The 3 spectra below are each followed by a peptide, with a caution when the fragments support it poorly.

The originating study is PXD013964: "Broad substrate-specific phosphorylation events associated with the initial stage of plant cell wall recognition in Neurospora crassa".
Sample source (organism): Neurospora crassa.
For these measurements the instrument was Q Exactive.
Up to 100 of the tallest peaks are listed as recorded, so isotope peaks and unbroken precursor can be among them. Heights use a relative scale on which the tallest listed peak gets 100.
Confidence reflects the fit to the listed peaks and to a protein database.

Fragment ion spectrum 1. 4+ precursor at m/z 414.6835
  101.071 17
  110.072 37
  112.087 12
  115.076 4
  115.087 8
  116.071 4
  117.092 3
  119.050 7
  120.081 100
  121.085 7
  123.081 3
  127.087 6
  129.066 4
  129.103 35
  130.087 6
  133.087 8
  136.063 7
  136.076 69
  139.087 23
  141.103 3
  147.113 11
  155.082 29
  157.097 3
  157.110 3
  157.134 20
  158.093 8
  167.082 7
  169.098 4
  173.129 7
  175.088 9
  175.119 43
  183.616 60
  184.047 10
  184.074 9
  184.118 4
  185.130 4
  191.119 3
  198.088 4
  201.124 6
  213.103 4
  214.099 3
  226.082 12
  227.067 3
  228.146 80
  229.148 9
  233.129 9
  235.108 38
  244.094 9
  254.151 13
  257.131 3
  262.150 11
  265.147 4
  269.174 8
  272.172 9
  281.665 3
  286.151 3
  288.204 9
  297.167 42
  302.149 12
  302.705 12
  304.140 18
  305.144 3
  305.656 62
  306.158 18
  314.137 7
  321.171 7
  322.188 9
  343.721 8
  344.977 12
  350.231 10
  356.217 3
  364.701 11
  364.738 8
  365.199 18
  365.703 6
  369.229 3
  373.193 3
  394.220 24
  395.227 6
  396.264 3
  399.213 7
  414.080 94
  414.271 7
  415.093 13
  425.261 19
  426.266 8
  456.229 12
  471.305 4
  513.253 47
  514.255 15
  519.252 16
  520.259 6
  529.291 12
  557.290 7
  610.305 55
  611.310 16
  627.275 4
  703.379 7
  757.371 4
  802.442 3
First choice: no confident match

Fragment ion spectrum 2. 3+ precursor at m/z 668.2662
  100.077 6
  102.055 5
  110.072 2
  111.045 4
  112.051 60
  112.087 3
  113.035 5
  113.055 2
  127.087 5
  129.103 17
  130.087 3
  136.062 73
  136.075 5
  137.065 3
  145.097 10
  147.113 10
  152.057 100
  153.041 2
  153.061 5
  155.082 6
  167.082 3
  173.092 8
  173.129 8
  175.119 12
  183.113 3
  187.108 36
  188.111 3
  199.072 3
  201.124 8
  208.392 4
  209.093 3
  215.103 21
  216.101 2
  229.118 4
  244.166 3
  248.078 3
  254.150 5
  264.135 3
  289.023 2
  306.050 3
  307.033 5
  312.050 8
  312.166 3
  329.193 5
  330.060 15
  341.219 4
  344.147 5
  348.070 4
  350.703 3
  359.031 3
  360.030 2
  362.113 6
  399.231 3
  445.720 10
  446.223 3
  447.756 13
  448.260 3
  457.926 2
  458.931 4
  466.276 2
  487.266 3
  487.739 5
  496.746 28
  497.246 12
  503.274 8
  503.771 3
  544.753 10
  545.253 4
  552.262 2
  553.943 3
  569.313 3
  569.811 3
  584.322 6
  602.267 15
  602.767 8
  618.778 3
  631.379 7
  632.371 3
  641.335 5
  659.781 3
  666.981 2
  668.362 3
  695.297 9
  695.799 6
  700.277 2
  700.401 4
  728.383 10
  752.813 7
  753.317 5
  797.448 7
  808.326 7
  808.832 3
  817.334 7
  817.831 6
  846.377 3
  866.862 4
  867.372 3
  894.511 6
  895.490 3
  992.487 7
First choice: ATVEDADDT[+79.9663]DEEETARR
How sure: 75%
Not ruled out: ATVEDADDTDEEET[+79.9663]ARR (prob. 25%)
Assigned peaks (best match):
175.12	y1+ +R
445.72	y7++
173.09	b2+ +AT
817.33	b8+
544.75	y9-H3PO4++
602.27	y10-H3PO4++
659.78	y11-H3PO4++
695.30	y12-H3PO4++
752.81	y13-H3PO4++
866.86	y15-H3PO4++
155.08	b2-H2O+
254.15	b3-H2O+
145.10	a2+
244.17	a3+
102.06	Imm-E
112.09	Imm-R-NH3
446.22	y7++ M+1
545.25	y9-H3PO4++ M+1
602.77	y10-H3PO4++ M+1
695.80	y12-H3PO4++ M+1
753.32	y13-H3PO4++ M+1
867.37	y15-H3PO4++ M+1

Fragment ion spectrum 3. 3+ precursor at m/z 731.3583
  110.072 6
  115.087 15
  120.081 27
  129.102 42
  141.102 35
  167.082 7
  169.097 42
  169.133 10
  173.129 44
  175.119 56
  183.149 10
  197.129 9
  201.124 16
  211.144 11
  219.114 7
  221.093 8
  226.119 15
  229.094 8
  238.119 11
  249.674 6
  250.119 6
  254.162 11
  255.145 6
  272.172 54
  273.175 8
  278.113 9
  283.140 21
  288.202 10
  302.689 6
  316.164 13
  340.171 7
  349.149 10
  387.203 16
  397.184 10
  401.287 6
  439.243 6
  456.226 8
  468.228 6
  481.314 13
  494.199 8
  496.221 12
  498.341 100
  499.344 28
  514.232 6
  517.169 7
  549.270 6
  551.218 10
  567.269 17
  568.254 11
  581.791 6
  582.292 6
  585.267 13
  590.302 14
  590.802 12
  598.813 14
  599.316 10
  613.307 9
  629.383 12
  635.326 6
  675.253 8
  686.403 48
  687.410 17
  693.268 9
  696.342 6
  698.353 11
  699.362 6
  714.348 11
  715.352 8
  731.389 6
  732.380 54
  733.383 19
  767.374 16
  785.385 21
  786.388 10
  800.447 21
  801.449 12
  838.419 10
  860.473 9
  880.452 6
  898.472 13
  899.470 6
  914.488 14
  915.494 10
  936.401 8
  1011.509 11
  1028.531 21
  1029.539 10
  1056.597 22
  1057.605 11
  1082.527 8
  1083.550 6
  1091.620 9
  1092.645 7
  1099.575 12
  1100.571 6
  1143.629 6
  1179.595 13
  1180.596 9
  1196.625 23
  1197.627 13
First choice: SIES[+79.9663]PAFAIPANNNGMPLIR
How sure: 98%
Matched intensity: 59%
Assigned peaks:
175.12	y1+ +R
288.20	y2+ +I
401.29	y3+ +L
498.34	y4+ +P
249.67	y4++
629.38	y5+ +M
686.40	y6+ +G
800.45	y7+ +N
914.49	y8+ +N
1028.53	y9+ +N
1099.58	y10+ +A
1196.63	y11+ +P
598.81	y11++
201.12	b2+ +SI
481.31	y4-NH3+
1011.51	y9-NH3+
1179.60	y11-NH3+
590.30	y11-NH3++
714.35	b7-H3PO4+
785.39	b8-H3PO4+
898.47	b9-H3PO4+
173.13	a2+
141.10	internal PA-CO
169.10	internal PA
183.15	internal IP-CO
211.14	internal IP
219.11	internal AF
229.09	internal NN
283.14	internal PAN
316.16	internal PAF
387.20	internal PAFA
397.18	internal PANN
568.25	internal PANNNG
120.08	Imm-F
499.34	y4+ M+1
590.80	y11-NH3++ M+1
599.32	y11++ M+1
687.41	y6+ M+1
715.35	b7-H3PO4+ M+1
786.39	b8-H3PO4+ M+1
801.45	y7+ M+1
899.47	b9-H3PO4+ M+1
915.49	y8+ M+1
1029.54	y9+ M+1
1100.57	y10+ M+1
1180.60	y11-NH3+ M+1
1197.63	y11+ M+1